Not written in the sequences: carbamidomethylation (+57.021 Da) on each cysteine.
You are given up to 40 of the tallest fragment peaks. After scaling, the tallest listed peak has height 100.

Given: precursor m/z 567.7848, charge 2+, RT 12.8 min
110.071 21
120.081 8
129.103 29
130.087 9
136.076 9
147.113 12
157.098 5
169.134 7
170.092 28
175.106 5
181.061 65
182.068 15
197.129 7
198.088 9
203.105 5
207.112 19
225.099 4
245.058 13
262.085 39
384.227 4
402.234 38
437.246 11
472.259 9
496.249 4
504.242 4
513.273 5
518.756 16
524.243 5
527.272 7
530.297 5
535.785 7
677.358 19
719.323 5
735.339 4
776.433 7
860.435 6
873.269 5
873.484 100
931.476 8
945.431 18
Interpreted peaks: 147.113 -> y1, 402.234 -> y4, 530.297 -> y5, 677.358 -> y6, 776.433 -> y7, 873.484 -> y8, 437.246 -> y8²⁺, 262.085 -> b2, 129.103 -> y1-H2O, 130.087 -> y1-NH3, 384.227 -> y4-H2O, 513.273 -> y5-NH3, 198.088 -> b2-CH4SO, 245.058 -> b2-NH3, 535.785 -> parent-CH4SO²⁺, 169.134 -> int(PV-CO), 197.129 -> int(PV), 472.259 -> int(PVFQ), 120.081 -> immonium F
Interpretation: NM(ox)PVFQPGTK
Certainty: almost certain
Chemical formula: C50H79N13O15S
Theoretical neutral mass: 1133.5539 Da
Share of listed intensity explained: 57%
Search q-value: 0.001
Neutral mass: 1133.555 Da

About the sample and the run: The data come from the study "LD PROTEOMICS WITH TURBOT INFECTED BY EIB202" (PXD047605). The sample under study is from Scophthalmus maximus. Sample conditions: material: liver lipid droplets; time: 48 hours post-injection; treatment: PBS injection (control). The digestion used trypsin. Fragmentation by HCD; spectra measured on Q Exactive HF.